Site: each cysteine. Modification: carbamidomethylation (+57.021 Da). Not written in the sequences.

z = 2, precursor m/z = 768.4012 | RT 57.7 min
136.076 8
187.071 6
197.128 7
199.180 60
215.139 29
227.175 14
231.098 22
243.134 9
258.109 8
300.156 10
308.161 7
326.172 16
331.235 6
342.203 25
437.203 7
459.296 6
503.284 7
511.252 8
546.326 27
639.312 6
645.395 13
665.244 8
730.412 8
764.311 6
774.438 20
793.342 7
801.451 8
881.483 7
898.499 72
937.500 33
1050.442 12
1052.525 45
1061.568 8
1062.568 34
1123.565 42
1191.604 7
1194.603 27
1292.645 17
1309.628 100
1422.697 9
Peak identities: 331.235 = y3, 459.296 = y4, 546.326 = y5, 645.395 = y6, 774.438 = y7, 937.500 = y8, 1052.525 = y9, 1123.565 = y10, 1194.603 = y11, 1309.628 = y12, 227.175 = b2, 342.203 = b3, 199.180 = a2, 187.071 = internal DA, 258.109 = internal DAA, 300.156 = internal IDA, 136.076 = imm. Y
Interpretation: IIDAADYEVSQAIK (very strong, 99%)
Modified residues: none | Precursor error: -0.0 ppm | Explained intensity: 58% | Bonds covered: 10 of 13 | Taxon: Staphylococcus aureus | Neutral mass: 1534.788 Da | Order not fixed by the main ion series: A12-K14

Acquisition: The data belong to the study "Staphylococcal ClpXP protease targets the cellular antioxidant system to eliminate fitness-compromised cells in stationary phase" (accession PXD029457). Organism of origin: Staphylococcus aureus. Proteins were cut into peptides with trypsin. Spectra were acquired on Orbitrap Fusion Lumos.